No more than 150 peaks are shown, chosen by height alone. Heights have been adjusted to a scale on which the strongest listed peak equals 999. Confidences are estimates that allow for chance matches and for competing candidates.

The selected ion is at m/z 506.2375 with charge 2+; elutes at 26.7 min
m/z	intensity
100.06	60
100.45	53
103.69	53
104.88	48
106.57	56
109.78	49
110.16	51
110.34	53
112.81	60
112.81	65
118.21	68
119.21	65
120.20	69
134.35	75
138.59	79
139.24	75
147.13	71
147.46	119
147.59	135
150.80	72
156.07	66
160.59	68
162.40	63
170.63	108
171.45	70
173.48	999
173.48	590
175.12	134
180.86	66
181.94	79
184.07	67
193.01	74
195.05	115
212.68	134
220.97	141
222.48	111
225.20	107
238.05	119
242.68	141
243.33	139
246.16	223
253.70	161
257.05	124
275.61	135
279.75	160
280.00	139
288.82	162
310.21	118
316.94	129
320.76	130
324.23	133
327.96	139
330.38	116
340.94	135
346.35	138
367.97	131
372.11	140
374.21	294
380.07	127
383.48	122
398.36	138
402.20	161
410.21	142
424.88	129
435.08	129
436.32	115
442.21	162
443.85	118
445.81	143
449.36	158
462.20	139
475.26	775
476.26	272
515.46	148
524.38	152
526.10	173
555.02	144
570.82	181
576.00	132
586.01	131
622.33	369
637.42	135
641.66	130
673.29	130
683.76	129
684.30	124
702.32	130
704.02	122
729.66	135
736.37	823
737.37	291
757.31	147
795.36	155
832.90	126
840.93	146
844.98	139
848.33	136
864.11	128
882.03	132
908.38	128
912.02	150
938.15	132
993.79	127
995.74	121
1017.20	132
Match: GAM[Oxidation]NFTQAR, probability 99%
Modified residues: oxidation on M3
Elemental formula: C41H66N14O14S
Error: +0.1 ppm
Explained intensity: 23%
Bonds covered: 7 of 8
Order taken from the database: G1-A2
Annotation: 175.12: y1; 246.16: y2; 374.21: y3; 410.21: y7-CH4SO++; 442.21: y7++; 475.26: y4; 476.26: y4 isotope; 622.33: y5; 702.32: b7-CH4SO; 736.37: y6; 737.37: y6 isotope

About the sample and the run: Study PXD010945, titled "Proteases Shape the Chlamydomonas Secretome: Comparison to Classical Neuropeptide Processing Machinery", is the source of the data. The material is from Chlamydomonas reinhardtii. Conditions of this sample: material: soluble secretome of mating gametes; extract: SDS-PAGE gel slice, tryptic digest. Digest: trypsin. The spectra come from Orbitrap Fusion, and fragmentation was by HCD.